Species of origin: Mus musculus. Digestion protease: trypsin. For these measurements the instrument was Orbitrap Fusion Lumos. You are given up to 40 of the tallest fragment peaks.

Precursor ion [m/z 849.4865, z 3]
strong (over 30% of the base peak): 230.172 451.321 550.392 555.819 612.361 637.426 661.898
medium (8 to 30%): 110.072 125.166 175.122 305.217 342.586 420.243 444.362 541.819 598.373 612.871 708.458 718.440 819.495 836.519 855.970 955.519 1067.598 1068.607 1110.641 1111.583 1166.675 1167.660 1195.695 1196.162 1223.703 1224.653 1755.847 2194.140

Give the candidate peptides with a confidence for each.
(tmtpro)-DK(tmtpro)EEIVIC(cam)DQASVK(tmtpro), 0.99

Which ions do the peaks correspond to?
305.217 cleaved tag | 420.243 b1 | 451.321 y1 | 550.392 y2 | 555.819 b4²⁺ | 612.361 b5²⁺ | 637.426 y3 | 661.898 b6²⁺ | 708.458 y4 | 718.440 b7²⁺ | 819.495 y5-NH3 | 836.519 y5 | 855.970 b9²⁺ | 955.519 b11²⁺ | 1110.641 b4 | 1111.583 y7 | 1223.703 b5 | 1224.653 y8